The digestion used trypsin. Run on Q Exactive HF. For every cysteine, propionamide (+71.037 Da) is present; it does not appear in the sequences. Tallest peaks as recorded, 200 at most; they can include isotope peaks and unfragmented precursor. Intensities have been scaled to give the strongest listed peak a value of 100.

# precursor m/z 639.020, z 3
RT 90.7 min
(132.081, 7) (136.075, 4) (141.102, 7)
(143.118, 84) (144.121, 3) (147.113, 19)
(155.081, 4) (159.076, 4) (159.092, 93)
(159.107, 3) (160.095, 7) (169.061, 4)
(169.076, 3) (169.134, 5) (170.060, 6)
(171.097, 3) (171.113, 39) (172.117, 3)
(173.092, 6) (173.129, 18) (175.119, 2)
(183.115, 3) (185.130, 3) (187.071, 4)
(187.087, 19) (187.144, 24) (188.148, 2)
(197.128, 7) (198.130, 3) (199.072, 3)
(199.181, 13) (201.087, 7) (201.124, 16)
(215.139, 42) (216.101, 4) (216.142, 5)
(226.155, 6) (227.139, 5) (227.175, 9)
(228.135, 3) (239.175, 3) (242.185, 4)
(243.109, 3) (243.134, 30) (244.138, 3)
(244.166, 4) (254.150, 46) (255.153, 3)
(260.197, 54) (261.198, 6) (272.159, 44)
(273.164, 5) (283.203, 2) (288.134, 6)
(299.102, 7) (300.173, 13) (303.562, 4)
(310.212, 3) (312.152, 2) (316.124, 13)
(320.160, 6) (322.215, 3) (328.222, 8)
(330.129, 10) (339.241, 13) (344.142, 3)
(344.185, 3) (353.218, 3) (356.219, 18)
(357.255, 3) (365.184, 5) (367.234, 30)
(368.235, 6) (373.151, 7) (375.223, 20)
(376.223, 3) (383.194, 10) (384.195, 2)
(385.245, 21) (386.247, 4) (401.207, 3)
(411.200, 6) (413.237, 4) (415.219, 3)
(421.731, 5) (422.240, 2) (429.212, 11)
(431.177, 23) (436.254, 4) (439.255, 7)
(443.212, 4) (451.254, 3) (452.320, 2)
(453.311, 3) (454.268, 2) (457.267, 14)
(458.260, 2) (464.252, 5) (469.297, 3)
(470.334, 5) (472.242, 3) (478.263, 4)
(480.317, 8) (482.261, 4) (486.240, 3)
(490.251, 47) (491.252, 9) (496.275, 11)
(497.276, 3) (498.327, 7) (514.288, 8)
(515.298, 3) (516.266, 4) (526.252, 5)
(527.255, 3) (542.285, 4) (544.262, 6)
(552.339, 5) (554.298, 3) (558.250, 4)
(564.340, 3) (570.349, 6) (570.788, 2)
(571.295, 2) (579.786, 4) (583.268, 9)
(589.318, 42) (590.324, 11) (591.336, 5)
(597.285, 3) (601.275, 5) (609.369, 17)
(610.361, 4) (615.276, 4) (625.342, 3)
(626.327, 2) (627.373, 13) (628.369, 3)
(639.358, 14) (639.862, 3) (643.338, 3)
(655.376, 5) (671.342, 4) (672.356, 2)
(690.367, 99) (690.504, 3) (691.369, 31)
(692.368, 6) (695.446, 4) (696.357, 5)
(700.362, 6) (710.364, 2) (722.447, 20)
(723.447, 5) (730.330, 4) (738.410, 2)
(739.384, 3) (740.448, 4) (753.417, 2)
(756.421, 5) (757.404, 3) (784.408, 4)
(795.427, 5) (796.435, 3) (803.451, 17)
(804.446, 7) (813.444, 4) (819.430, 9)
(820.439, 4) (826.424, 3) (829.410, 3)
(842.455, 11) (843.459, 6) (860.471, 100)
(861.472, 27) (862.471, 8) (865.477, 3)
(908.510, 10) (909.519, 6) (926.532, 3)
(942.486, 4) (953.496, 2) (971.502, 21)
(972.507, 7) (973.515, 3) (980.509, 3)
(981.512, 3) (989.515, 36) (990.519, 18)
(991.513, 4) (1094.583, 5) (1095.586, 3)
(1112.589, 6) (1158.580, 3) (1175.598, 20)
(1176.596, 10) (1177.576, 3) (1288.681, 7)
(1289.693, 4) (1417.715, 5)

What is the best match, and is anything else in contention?
GLTLIELWEGLTVDDIK [near certain]

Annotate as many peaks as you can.
a2 = 143.118 | a2 isotope = 144.121 | y1 = 147.113 | internal-EG-CO = 159.076 | imm W = 159.092 | imm W isotope = 160.095 | internal-EG-H2O = 169.061 | b2 = 171.113 | b2 isotope = 172.117 | internal-TV-CO = 173.129 | internal-TV-H2O = 183.115 | internal-EG = 187.071 | internal-LT-CO = 187.144 | internal-LT-CO isotope = 188.148 | internal-LT-H2O = 197.128 | internal-LI-CO = 199.181 | internal-TV = 201.124 | internal-LT = 215.139 | internal-LT isotope = 216.142 | internal-LI = 227.175 | y2-H2O = 242.185 | internal-IE = 243.134 | internal-IE isotope = 244.138 | a3 = 244.166 | b3-H2O = 254.150 | b3-H2O isotope = 255.153 | y2 = 260.197 | y2 isotope = 261.198 | b3 = 272.159 | b3 isotope = 273.164 | internal-LW = 300.173 | internal-LTL-H2O = 310.212 | internal-LTL = 328.222 | internal-VDD = 330.129 | internal-DDI = 344.142 | internal-LIE = 356.219 | b4-H2O = 367.234 | b4-H2O isotope = 368.235 | internal-WEG = 373.151 | y3 = 375.223 | y3 isotope = 376.223 | b4 = 385.245 | b4 isotope = 386.247 | internal-ELW-H2O = 411.200 | y8-H2O²⁺ = 421.731 | internal-ELW = 429.212 | internal-TVDD = 431.177 | internal-VDDI = 443.212 | internal-TLIE = 457.267 | a5 = 470.334 | y4-H2O = 472.242 | b5-H2O = 480.317 | y4 = 490.251 | y4 isotope = 491.252 | b5 = 498.327 | y10-NH3²⁺ = 579.786 | y5 = 589.318 | y5 isotope = 590.324 | b6 = 627.373 | y6-H2O = 672.356 | y6 = 690.367 | y6 isotope = 691.369 | y6 2nd isotope = 692.368 | y12-H2O²⁺ = 700.362 | b7-H2O = 722.447 | b7-H2O isotope = 723.447 | b7 = 740.448 | y7 = 803.451 | y14-H2O²⁺ = 813.444 | y8-H2O = 842.455 | y8-H2O isotope = 843.459 | y8 = 860.471 | y8 isotope = 861.472 | y8 2nd isotope = 862.471 | b8 = 926.532 | y9-H2O = 971.502 | y9-H2O isotope = 972.507 | y9-H2O 2nd isotope = 973.515 | y9 = 989.515 | y9 isotope = 990.519 | b10-H2O = 1094.583 | b10-H2O isotope = 1095.586 | b10 = 1112.589 | y10 = 1175.598 | y10 isotope = 1176.596 | y11 = 1288.681 | y11 isotope = 1289.693 | y12 = 1417.715

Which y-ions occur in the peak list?
y1, y2, y3, y4, y5, y6, y7, y8, y9, y10, y11 and y12.

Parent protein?
Succinyl-CoA:3-ketoacid-coenzyme A transferase (OXCT1, A0A3Q1LIX4), residues 483 to 499.

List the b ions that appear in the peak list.
b2, b3, b4, b5, b6, b7, b8 and b10.

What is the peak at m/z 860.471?
What appears at m/z 860.471 is y8, namely the last 8 residues (GLTVDDIK), charge 1+.